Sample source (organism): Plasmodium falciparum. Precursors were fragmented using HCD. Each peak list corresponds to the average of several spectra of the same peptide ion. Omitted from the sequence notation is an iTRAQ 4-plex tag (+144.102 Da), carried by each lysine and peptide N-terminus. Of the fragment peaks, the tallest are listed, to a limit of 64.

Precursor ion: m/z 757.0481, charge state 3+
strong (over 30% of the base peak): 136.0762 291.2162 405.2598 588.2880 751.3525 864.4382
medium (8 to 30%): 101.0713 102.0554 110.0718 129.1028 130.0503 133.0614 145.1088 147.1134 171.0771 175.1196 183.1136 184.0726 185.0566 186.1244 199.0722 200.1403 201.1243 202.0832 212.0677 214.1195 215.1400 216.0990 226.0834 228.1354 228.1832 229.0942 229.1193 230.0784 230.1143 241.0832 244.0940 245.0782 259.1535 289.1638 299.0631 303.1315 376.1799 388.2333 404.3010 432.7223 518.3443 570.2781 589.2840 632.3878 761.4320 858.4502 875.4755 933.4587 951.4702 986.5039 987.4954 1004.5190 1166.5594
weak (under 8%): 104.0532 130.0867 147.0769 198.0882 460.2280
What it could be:
* NNSQYISTNVENENLNK | 0.99
Calculated mass: 2268.1226 Da | Share of listed intensity explained: 74% | Backbone bonds with an ion: 14 of 16 | Order taken from the database: N2-S3, T8-N9
Peak labels: 291.2162 y1, 136.0762 Imm-Y, 751.3525 b5, 405.2598 y2, 588.2880 b4, 864.4382 b6, 145.1088 intact tag, 632.3878 y4, 518.3443 y3, 1004.5190 y7, 875.4755 y6, 589.2840 b4 13C, 244.0940 internal EN, 216.0990 internal SQ, 226.0834 internal EN-H2O, 102.0554 Imm-E, 228.1354 internal NL, 761.4320 y5, 184.0726 internal NS-H2O, 570.2781 b4-H2O, 259.1535 b1, 200.1403 internal NL-CO, 987.4954 y7-NH3, 933.4587 b7-H2O, 201.1243 internal IS, 186.1244 internal NV-CO, 388.2333 y2-NH3, 202.0832 internal NS, 101.0713 Imm-Q, 951.4702 b7, 986.5039 y7-H2O, 1166.5594 b9, 214.1195 internal NV, 858.4502 y6-NH3, 229.1193 internal VE, 183.1136 internal IS-H2O, 303.1315 internal STN, 460.2280 b3, 198.0882 internal SQ-H2O